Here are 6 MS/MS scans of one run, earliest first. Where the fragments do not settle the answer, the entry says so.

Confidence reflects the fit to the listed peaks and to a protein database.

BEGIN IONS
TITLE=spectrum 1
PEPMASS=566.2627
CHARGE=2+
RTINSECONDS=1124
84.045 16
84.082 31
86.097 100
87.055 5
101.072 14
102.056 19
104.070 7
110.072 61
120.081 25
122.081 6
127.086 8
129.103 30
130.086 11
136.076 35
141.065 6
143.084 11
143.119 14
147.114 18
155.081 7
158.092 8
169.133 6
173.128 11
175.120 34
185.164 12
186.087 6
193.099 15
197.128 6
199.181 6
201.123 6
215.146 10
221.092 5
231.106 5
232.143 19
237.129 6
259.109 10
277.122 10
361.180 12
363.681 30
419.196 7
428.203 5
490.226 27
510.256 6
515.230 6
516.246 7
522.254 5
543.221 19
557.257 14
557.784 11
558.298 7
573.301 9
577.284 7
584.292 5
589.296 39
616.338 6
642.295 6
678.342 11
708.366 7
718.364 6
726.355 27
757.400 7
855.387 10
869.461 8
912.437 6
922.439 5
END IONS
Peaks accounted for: y1 +R (175.120), y2 +G (232.143), y3 +E (361.180), y4 +E (490.226), y5 +V (589.296), y6 +H (726.355), y6 2+ (363.681), y7 +E (855.387), y7 2+ (428.203), b2 +(fo)-FT (277.122), b4 +EH (543.221), b5 +V (642.295), y1-NH3 (158.092), y7-H2O 2+ (419.196), b2-H2O (259.109), a4 (515.230), p-H2O 2+ (557.257), imm(E-H2O) (84.045), imm(E) (102.056), imm(H) (110.072), imm(F) (120.081)
Best hit: (fo)-FTEHVEEGR 0.90

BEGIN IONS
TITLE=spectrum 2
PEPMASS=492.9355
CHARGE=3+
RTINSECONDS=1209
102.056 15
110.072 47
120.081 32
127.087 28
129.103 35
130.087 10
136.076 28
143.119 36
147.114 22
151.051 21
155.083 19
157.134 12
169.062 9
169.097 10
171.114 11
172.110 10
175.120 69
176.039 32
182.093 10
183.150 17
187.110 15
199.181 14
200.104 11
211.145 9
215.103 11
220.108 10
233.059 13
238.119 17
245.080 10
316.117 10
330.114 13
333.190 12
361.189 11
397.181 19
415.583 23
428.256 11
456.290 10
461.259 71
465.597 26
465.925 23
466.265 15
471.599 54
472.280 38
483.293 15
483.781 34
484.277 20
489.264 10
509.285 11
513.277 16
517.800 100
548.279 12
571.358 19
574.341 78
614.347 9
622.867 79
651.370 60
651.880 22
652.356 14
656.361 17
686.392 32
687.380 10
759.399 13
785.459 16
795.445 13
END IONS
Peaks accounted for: y1 +R (175.120), y5 (651.370), y7 2+ +NR (461.259), y8 2+ +I (517.800), y9 2+ +L (574.341), y10 2+ +P (622.867), y10 3+ (415.583), b1 +(fo)-M(ox) (176.039), b2 +G (233.059), b3 +P (330.114), y8-NH3 2+ (509.285), y10-NH3 2+ (614.347), b2-CH4SO (169.062), p-CH4SO 3+ (471.599), imm(E) (102.056), imm(H) (110.072)
Best hit: (fo)-M(ox)GPLINRPHLER 0.90

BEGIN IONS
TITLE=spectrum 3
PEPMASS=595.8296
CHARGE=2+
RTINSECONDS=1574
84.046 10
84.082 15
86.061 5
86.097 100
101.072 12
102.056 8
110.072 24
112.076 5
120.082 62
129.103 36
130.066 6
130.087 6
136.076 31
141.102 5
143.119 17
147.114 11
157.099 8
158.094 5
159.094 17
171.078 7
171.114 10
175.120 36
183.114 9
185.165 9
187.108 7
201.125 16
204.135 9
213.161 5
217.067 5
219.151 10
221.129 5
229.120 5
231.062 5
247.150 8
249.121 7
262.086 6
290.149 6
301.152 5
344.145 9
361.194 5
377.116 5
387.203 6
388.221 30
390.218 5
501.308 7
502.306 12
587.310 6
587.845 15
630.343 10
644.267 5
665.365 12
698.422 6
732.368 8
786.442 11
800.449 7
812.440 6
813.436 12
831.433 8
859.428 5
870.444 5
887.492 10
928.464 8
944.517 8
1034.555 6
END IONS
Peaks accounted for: y1 +K (147.114), y2 +G (204.135), y4 +PS (388.221), y5 +L (501.308), y6 +E (630.343), y7 +K(fo) (786.442), y8 +T (887.492), y9 +F (1034.555), b2 +GV (157.099), y1-NH3 (130.087), y2-NH3 (187.108), b4-H2O (387.203), a2 (129.103), p-NH3 2+ (587.310), imm(E-H2O) (84.046), imm(K-NH3) (84.082), imm(L/I) (86.097), imm(E) (102.056), imm(F) (120.082)
Best hit: GVFTK(fo)ELPSGK 0.90

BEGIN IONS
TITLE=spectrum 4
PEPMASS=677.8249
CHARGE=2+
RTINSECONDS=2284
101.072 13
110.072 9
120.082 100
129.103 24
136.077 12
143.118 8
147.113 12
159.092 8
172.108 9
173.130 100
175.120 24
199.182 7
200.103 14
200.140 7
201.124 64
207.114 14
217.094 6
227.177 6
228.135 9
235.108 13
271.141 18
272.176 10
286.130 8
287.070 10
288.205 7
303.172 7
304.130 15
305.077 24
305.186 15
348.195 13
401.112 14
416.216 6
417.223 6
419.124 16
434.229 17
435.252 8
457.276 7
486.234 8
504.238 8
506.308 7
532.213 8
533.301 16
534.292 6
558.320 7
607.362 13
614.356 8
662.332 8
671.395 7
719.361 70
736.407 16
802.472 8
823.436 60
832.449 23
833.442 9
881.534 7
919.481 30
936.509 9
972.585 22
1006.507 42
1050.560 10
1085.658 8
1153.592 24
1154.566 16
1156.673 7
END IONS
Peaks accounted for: y1 +R (175.120), y2 +I (288.205), y4 +AF (506.308), y5 +T (607.362), y6 +E (736.407), y7 +S (823.436), y8 +L (936.509), y9 +N (1050.560), b2 +(fo)-EM(ox) (305.077), b3 +N (419.124), b4 +L (532.213), y6-NH3 (719.361), y8-NH3 (919.481), b2-H2O (287.070), b3-H2O (401.112), imm(F) (120.082)
Best hit: (fo)-EM(ox)NLSETAFIR 0.85

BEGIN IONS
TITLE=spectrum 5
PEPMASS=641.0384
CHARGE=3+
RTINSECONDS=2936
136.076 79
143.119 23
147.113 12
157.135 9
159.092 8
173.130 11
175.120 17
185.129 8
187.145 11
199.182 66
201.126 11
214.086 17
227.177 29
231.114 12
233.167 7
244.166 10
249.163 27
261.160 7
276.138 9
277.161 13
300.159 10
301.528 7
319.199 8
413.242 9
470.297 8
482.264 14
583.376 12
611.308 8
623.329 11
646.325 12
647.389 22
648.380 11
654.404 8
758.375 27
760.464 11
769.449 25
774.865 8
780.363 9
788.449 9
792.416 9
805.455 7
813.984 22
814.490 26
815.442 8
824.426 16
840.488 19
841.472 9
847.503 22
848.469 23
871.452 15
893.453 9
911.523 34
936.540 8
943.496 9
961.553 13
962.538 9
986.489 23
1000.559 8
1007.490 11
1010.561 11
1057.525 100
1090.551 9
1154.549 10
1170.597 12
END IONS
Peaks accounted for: y1 +K (147.113), y2 +P (244.166), y5 +FQK (647.389), y6 +I (760.464), y7 +S (847.503), y8 +Y (1010.561), b4 (470.297), b5 +I (583.376), b7 +AD (769.449), b8 +A (840.488), b9 +A (911.523), b6-NH3 2+ (319.199), int(DIIA) (413.242), imm(Y) (136.076)
Best hit: K(me)VDIIADAAYSIFQKPK 0.90

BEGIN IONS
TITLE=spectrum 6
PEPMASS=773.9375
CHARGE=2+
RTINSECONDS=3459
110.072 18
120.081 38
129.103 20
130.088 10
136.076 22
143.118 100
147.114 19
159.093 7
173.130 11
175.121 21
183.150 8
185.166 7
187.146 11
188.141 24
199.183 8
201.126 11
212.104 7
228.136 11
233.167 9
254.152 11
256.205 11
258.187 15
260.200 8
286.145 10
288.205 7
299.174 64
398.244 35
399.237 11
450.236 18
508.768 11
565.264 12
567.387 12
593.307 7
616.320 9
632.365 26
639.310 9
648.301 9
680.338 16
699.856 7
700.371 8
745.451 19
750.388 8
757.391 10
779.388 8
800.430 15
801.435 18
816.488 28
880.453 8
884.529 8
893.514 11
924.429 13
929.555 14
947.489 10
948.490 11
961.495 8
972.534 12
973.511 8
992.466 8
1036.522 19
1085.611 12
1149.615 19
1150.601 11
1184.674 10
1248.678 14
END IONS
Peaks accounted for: y1 +K (147.114), y5 (593.307), y6 +S (680.338), y7 +V (779.388), y10 +GSL (1036.522), y11 +L (1149.615), y12 +V (1248.678), b2 +(cam)-IQ (299.174), b3 +V (398.244), y1-H2O (129.103), y1-NH3 (130.088), y9-H2O (961.495), a1 (143.118)
Best hit: (cam)-IQVLGSLVSLEM(ox)GK 0.70

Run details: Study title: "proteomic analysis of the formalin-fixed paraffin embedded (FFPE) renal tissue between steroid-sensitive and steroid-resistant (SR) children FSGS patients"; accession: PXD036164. Species: Homo sapiens. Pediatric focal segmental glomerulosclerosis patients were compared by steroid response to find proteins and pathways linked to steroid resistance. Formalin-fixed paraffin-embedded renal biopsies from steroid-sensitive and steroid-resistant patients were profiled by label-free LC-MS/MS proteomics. Conditions of this sample: material: kidney biopsy, formalin-fixed paraffin-embedded; clinical group: focal segmental glomerulosclerosis (children). Digestion protease: trypsin. Fragmentation: HCD; instrument: Q Exactive HF.